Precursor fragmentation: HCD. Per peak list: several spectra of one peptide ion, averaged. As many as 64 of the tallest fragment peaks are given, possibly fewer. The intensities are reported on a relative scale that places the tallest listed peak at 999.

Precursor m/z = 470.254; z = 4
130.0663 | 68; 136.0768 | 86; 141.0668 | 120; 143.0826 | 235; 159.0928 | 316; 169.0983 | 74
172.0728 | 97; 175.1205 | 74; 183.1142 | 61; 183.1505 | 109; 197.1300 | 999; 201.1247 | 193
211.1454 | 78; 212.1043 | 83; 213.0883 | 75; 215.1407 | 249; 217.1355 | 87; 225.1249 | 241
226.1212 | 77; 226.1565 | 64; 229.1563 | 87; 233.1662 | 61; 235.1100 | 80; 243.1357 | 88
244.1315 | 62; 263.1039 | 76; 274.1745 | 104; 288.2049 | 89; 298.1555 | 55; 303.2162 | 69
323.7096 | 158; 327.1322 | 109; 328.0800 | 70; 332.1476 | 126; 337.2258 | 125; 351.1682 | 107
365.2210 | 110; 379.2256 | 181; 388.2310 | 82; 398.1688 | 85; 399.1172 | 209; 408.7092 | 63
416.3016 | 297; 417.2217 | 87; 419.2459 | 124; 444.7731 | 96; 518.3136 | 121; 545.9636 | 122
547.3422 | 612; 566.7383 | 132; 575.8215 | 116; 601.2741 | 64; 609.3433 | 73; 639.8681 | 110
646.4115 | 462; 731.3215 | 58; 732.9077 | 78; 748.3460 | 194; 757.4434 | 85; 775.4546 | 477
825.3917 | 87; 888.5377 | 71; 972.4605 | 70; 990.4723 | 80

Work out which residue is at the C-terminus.
Lysine, written K.

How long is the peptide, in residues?
Number of residues: 15.

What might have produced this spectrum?
1. ELGNWKDFIEVMLRK 0.99

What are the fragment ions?
303.2162,y2
416.3016,y3
547.3422,y4
274.1745,y4 2+
646.4115,y5
323.7096,y5 2+
775.4546,y6
388.2310,y6 2+
888.5377,y7
444.7731,y7 2+
575.8215,y9 2+
639.8681,y10 2+
732.9077,y11 2+
545.9636,y13 3+
243.1357,b2
990.4723,b8
757.4434,y6-H2O
379.2256,y6-H2O 2+
225.1249,b2-H2O
825.3917,b7-H2O
972.4605,b8-H2O
215.1407,a2
172.0728,GN internal
235.1100,DF-CO internal
244.1315,KD internal
263.1039,DF internal
159.0928,W immonium

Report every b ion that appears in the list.
b2 and b8.

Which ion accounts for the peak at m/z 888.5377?
The peak at m/z 888.5377 comes from y7, that is, the last 7 residues (IEVMLRK), charge 1+.